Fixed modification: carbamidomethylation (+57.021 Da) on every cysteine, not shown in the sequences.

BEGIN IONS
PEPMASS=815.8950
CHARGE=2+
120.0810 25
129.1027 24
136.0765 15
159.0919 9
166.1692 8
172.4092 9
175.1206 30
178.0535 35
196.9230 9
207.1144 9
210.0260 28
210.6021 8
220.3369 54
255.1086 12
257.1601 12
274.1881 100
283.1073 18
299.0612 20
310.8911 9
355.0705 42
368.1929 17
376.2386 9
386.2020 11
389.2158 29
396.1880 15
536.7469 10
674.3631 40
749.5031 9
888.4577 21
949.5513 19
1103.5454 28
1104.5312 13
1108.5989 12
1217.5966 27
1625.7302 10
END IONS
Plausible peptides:
1. EGGGLNSQDVWVDVR, confident
Mods: none
Molecular formula: C69H107N21O25
Calculated monoisotopic mass: 1629.7747 Da
Backbone bonds with an ion: 7 of 14
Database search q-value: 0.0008
Stretches of unproven order: E1-L5, S7-Q8, D9-V10, W11-V12
Explained peaks: 159.0919 (Imm-W); 175.1206 (y1); 257.1601 (y2-NH3); 274.1881 (y2); 283.1073 (b4-H2O); 389.2158 (y3); 396.1880 (b5-H2O); 674.3631 (y5); 888.4577 (y7); 1103.5454 (y9); 1217.5966 (y10)

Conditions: Proteins were cut into peptides with trypsin. The mass spectrometer used for acquisition was Orbitrap Fusion. Where isotope peaks gave a fragment's charge, it was converted to its singly charged m/z.